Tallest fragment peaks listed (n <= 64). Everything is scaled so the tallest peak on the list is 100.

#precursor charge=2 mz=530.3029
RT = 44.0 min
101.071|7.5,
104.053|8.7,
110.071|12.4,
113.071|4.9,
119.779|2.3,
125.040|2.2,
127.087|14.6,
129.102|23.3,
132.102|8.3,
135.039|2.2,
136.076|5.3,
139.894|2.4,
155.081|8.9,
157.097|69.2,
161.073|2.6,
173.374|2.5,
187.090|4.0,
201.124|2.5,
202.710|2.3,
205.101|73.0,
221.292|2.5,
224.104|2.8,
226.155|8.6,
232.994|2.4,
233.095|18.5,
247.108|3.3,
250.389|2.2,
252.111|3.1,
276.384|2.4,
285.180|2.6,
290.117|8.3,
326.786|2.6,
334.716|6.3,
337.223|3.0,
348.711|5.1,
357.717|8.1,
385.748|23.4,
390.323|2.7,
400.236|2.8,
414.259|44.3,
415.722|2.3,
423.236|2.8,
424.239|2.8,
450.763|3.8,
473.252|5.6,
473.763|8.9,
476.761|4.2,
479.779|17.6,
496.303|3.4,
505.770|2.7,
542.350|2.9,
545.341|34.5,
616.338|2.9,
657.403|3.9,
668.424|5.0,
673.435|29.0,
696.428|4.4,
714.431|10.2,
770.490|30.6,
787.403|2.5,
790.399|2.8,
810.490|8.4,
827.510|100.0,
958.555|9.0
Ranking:
1. TMGPKGRTVI - almost certain
Modifications: none
Matched intensity: 63%
Source protein: 60 kDa heat shock protein, mitochondrial (HSPD1, P10809)
Location: 54-63
Organism: Homo sapiens
Order not shown by the fragments: G6-V9
Assignments: 104.053 (imm. M), 127.087 (int(GP-CO)), 132.102 (y1), 155.081 (int(GP)), 201.124 (int(TV)), 205.101 (a2), 226.155 (int(PK)), 233.095 (b2), 290.117 (b3), 337.223 (y6^2), 385.748 (y7^2), 414.259 (y8^2), 479.779 (y9^2), 545.341 (y5), 673.435 (y6), 770.490 (y7), 810.490 (y8-NH3), 827.510 (y8), 958.555 (y9)

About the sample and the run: Material from Homo sapiens was analysed. Experimental condition: material: peripheral blood mononuclear cells; clinical group: acute myeloid leukemia; extract: HLA-bound peptides (immunoprecipitation). A protease was not used on the sample before the peptides were measured. Fragmentation = HCD.